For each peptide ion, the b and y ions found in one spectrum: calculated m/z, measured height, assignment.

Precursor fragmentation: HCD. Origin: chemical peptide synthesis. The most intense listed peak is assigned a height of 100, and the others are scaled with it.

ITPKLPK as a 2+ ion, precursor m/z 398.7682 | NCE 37
147.113 17 y(1)
215.139 16 b(2)
243.176 1 y(4) 2+
244.166 100 y(2)
291.702 18 y(5) 2+
342.226 3 y(6) 2+
357.250 33 y(3)
440.287 17 b(4)
485.345 10 y(4)
553.371 1 b(5)
582.397 26 y(5)
683.445 4 y(6)

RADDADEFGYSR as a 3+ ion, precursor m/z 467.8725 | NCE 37
175.119 20 y(1)
213.111 1 y(3) 2+
228.146 3 b(2)
262.151 14 y(2)
315.156 1 y(5) 2+
343.172 14 b(3)
425.214 17 y(3)
458.199 72 b(4)
482.236 100 y(4)
529.237 26 b(5)
629.304 37 y(5)
644.263 87 b(6)
758.347 7 y(6)
773.306 32 b(7)
873.374 1 y(7)
977.396 1 b(9)

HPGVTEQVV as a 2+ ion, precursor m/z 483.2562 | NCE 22
118.086 17 y(1)
217.155 17 y(2)
235.119 3 b(2)
311.153 3 b(6) 2+
345.213 1 y(3)
375.182 36 b(7) 2+
391.209 4 b(4)
424.717 22 b(8) 2+
474.256 2 y(4)
492.257 4 b(5)
575.304 1 y(5)
621.299 11 b(6)
749.358 100 b(7)
848.426 36 b(8)